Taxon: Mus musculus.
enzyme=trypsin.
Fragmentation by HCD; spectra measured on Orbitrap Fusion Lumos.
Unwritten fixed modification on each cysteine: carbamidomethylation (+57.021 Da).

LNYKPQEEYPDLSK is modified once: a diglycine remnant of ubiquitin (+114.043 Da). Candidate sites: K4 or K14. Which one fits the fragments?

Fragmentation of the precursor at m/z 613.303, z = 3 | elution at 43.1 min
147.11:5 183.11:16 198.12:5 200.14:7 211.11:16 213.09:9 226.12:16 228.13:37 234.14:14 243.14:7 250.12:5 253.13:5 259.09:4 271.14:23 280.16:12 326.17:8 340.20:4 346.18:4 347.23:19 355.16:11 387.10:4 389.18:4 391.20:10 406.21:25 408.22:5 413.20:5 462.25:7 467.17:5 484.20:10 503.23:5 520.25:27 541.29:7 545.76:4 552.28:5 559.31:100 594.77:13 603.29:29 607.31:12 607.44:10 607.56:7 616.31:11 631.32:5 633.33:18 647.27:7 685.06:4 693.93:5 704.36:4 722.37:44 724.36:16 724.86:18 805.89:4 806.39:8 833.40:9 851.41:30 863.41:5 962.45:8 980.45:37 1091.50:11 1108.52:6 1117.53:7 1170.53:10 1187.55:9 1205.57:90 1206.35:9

The site is K4, that is, LNYK(+114.04)PQEEYPDLSK. Ion evidence (y5 at 559.31, y6 at 722.37 and y10 at 1205.57) fits K4, not K14.

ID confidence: very high
Fragment annotation:
mz,ion
147.11,y1
198.12,internal-PQ-CO
200.14,a2
211.11,b2-NH3
213.09,internal-PD
226.12,internal-PQ
228.13,b2
234.14,y2
259.09,internal-EE
280.16,y5++
326.17,internal-PDL
340.20,internal-K(+114.04)P
347.23,y3
355.16,internal-PQE
391.20,b3
406.21,internal-YK(+114.04)
413.20,internal-PDLS
462.25,y4
484.20,internal-PQEE
520.25,internal-NYK(+114.04)
541.29,y5-H2O
545.76,y9-H2O++
559.31,y5
594.77,y10-NH3++
603.29,y10++
616.31,b4-NH3
631.32,internal-YK(+114.04)PQ
633.33,b4
647.27,internal-PQEEY
704.36,y6-H2O
722.37,y6
724.36,y11++
724.86,y11++ iso1
805.89,y12++
833.40,y7-H2O
851.41,y7
962.45,y8-H2O
980.45,y8
1091.50,y9-NH3
1108.52,y9
1187.55,y10-H2O
1205.57,y10